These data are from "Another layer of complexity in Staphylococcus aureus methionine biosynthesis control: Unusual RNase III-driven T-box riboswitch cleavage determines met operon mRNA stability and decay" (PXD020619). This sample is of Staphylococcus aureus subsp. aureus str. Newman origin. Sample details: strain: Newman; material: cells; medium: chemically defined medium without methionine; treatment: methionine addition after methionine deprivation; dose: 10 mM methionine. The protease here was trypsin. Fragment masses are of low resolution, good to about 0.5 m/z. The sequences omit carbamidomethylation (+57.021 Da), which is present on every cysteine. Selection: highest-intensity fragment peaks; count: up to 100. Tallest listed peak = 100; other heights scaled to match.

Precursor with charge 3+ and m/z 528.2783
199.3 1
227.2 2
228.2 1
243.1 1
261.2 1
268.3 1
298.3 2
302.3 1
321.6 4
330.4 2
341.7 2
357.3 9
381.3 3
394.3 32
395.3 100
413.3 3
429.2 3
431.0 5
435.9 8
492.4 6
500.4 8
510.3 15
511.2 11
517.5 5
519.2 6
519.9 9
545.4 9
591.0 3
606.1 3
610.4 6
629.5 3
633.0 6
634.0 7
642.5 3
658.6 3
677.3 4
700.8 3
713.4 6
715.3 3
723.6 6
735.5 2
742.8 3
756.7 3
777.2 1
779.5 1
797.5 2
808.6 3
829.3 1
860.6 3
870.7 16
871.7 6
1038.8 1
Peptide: VDDSQPAFINDILK(+8.01) (99%)
Elemental formula: C64[13C]6H111N15[15N]2O24 | Monoisotopic mass: 1581.8130 Da | Error: +0.1 ppm | Explained intensity: 27% | Backbone bonds with an ion: 7 of 13 | Taxon: Staphylococcus aureus | Neutral mass: 1581.813 Da | Order taken from the database: V1-Q5, N10-D11, L13-K14
Peaks accounted for: 268.3 y2 | 357.3 b7(2+) | 381.3 y3 | 431.0 b8(2+) | 435.9 y7(2+) | 519.9 y9(2+) | 545.4 b5 | 610.4 y5 | 642.5 b6 | 658.6 b12(2+) | 713.4 b7 | 723.6 y6 | 860.6 b8 | 870.7 y7 | 871.7 y7 13C